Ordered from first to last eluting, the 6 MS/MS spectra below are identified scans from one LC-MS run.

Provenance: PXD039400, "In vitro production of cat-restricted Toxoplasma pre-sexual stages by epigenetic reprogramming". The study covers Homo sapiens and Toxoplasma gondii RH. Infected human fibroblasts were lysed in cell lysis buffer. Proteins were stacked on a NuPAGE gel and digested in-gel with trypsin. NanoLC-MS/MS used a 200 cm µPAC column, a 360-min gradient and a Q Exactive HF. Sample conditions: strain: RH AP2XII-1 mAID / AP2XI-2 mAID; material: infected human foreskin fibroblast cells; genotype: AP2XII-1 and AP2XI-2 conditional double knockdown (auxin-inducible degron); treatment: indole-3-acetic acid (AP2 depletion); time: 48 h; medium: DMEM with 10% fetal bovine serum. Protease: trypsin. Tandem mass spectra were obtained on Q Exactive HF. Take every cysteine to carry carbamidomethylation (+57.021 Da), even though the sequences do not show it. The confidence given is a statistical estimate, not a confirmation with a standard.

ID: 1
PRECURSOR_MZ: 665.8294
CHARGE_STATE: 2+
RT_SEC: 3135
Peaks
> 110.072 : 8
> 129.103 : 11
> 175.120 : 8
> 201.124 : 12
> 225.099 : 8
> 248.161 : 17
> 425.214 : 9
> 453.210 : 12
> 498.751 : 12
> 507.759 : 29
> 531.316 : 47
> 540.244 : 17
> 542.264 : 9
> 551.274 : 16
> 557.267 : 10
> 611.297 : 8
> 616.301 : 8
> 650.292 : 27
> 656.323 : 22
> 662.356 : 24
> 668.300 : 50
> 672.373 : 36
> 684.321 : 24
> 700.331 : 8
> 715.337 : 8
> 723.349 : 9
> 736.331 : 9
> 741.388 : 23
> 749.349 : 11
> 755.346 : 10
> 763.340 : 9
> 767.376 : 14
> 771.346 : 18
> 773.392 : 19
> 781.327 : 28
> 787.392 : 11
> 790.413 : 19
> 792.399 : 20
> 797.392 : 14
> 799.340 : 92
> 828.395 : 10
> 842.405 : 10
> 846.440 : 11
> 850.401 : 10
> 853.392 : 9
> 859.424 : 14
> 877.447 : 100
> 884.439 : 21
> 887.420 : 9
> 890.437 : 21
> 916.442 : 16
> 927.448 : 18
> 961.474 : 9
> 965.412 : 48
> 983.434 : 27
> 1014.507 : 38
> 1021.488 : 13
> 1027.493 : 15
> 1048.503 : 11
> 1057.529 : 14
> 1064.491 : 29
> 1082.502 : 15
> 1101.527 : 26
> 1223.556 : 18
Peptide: DLSHSQMPSVTK via the M+1 peak
Estimated confidence: very high, 99%
Annotation: 110.072 (imm(H)), 129.103 (y1-H2O), 201.124 (a2), 225.099 (internal-SH), 248.161 (y2), 425.214 (a4), 453.210 (b4), 498.751 (y9-H2O++), 507.759 (y9++), 531.316 (y5), 540.244 (b5), 542.264 (y10-H2O++), 551.274 (y10++), 650.292 (b6-H2O), 656.323 (p-H2O++), 662.356 (y6), 668.300 (b6), 771.346 (a7), 773.392 (y7-NH3), 781.327 (b7-H2O), 790.413 (y7), 799.340 (b7), 877.447 (y8), 965.412 (b9-H2O), 983.434 (b9), 1014.507 (y9), 1064.491 (b10-H2O), 1082.502 (b10)

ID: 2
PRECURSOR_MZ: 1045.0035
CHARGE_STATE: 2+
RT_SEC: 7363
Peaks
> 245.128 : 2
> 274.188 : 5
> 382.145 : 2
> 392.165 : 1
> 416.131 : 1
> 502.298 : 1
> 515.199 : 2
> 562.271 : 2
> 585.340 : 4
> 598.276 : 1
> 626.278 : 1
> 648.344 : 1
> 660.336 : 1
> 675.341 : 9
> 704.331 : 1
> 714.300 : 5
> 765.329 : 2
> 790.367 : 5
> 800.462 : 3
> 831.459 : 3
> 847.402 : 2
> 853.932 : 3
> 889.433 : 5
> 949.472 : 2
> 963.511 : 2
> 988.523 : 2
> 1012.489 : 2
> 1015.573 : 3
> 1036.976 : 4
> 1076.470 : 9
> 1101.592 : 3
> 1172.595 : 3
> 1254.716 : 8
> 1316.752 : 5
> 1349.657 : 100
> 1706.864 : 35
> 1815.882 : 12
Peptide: AYM[Oxidation]PFLPECYSKPVDVR via the M+1 peak
Estimated confidence: high, 90%
Annotation: 245.128 (internal-PF), 274.188 (y2), 382.145 (b3), 392.165 (internal-M[Oxidation]PF), 562.271 (y9++), 585.340 (y5), 675.341 (y11++), 765.329 (internal-PECYSK), 800.462 (y7), 853.932 (y14++), 963.511 (y8), 1349.657 (y11), 1706.864 (y14)

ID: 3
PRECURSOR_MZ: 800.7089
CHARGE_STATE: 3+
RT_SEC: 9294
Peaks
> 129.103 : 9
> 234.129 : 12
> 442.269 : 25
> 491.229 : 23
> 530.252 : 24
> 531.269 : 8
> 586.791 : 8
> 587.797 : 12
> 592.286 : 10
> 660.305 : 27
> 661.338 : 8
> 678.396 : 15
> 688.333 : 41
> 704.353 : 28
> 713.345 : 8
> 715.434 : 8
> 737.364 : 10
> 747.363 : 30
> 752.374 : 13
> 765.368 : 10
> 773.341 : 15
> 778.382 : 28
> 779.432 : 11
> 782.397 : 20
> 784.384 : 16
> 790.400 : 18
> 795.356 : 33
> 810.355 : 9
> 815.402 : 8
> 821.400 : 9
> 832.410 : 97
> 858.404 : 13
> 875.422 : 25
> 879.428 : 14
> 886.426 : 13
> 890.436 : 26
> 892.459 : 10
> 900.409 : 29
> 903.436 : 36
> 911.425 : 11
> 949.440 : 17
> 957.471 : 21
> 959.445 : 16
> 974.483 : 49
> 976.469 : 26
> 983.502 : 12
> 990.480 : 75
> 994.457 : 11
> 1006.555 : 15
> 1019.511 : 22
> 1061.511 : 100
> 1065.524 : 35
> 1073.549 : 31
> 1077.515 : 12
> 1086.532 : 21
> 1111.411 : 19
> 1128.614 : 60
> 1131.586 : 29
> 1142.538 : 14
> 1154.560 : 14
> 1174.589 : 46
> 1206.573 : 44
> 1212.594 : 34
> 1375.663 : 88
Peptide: SCGFPEM[Oxidation]SQALLASAGACAVAQR via the M+2 peak
Estimated confidence: high, 90%
Annotation: 531.269 (y11++), 587.797 (y12++), 704.353 (y6), 832.410 (y8), 886.426 (y9-NH3), 903.436 (y9), 990.480 (y10), 1061.511 (y11), 1111.411 (b10), 1174.589 (y12)

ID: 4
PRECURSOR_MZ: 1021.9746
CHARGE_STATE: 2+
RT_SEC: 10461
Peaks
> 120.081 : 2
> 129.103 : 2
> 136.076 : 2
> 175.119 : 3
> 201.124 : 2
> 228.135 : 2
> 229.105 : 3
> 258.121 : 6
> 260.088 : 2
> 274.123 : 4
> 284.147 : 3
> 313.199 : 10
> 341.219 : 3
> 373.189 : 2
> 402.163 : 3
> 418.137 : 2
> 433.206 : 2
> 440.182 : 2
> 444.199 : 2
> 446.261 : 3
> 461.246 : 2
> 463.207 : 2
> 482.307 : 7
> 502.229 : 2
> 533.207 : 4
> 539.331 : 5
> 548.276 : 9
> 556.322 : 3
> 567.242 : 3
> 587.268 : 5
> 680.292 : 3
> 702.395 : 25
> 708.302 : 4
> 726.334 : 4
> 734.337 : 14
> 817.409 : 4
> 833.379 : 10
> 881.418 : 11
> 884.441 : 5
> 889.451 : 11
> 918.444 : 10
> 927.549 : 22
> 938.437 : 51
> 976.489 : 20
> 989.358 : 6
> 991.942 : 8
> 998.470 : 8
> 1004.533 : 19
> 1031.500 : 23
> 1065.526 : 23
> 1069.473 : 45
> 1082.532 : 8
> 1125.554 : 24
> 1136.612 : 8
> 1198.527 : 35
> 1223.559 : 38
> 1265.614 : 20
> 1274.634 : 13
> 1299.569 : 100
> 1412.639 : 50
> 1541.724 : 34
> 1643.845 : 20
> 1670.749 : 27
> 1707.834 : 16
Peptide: AAMVEQLTEMGFGESSAQR via the M+1 peak
Estimated confidence: high, 95%
Annotation: 120.081 (imm(F)), 175.119 (y1), 274.123 (b3), 373.189 (b4), 461.246 (y4), 502.229 (b5), 548.276 (y5), 734.337 (y7), 881.418 (y8), 938.437 (y9), 1069.473 (y10), 1198.527 (y11), 1299.569 (y12), 1412.639 (y13)

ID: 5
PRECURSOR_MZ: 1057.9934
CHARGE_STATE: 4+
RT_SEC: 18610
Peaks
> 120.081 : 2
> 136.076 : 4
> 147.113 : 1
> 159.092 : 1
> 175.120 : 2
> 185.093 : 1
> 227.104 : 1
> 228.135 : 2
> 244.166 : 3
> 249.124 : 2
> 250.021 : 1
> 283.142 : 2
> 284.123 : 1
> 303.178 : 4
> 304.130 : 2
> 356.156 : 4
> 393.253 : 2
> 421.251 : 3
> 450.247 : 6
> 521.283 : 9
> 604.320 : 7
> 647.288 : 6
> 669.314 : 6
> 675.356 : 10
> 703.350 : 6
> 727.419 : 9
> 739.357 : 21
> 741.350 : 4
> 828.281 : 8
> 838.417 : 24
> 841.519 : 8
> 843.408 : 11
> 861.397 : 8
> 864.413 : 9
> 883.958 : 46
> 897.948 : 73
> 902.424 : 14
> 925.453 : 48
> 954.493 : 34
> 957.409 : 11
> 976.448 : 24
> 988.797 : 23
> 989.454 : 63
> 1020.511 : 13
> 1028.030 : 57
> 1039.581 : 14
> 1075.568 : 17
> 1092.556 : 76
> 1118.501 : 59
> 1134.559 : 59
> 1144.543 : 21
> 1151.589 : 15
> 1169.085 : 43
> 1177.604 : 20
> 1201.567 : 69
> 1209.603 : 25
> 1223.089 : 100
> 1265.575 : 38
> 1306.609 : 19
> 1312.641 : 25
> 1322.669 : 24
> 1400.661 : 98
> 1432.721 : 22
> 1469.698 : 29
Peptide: RPFGVGLLAAGYDDAGPHLFETCPSGNYFESYAM[Oxidation]AFGAR via the M+1 peak
Estimated confidence: high, 85%
Annotation: 120.081 (imm(F)), 136.076 (imm(Y)), 175.120 (y1), 185.093 (internal-PS), 303.178 (y3), 356.156 (internal-PSGN), 450.247 (y4), 521.283 (y5), 604.320 (y6-CH4SO), 675.356 (y7-CH4SO), 727.419 (b7), 739.357 (y7), 838.417 (y8-CH4SO), 897.948 (b18++), 902.424 (y8), 925.453 (y9-CH4SO), 954.493 (b19++), 989.454 (y9), 1028.030 (b20++), 1092.556 (b21++), 1118.501 (y10), 1134.559 (b22-NH3++), 1201.567 (y11-CH4SO), 1223.089 (b23++), 1265.575 (y11), 1306.609 (b25-NH3++), 1400.661 (b27++), 1432.721 (b14)

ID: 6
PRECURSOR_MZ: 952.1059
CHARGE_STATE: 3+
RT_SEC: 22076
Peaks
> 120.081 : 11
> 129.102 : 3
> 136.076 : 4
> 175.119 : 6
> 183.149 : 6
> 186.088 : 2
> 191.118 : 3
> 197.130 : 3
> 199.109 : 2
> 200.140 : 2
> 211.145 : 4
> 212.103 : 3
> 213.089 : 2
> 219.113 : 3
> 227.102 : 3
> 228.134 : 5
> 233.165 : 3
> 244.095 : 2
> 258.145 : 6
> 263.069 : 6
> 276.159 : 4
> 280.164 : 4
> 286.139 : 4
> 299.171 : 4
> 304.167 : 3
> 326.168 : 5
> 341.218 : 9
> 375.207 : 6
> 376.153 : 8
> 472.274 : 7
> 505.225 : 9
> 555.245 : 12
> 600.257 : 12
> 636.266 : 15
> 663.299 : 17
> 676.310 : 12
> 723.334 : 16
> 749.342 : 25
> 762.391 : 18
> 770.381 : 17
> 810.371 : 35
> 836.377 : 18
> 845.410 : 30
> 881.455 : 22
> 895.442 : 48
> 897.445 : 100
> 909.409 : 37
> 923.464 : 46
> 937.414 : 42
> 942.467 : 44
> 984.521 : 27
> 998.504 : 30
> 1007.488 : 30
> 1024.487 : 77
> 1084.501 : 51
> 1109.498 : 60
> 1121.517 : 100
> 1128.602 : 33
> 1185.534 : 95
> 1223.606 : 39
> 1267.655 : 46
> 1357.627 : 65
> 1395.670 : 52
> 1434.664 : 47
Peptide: RAFCQFIM[Oxidation]DPICTLFTSIMNDEK via the M+1 peak
Estimated confidence: very high, 99%
Annotation: 120.081 (imm(F)), 129.102 (y1-H2O), 258.145 (y2-H2O), 276.159 (y2), 326.168 (internal-DPI), 375.207 (b3), 376.153 (internal-IM[Oxidation]D), 505.225 (y4), 636.266 (y5), 663.299 (b5), 749.342 (y6), 810.371 (b6), 836.377 (y7), 923.464 (b7), 937.414 (y8), 1084.501 (y9), 1121.517 (b9-CH4SO), 1185.534 (b9), 1395.670 (b11)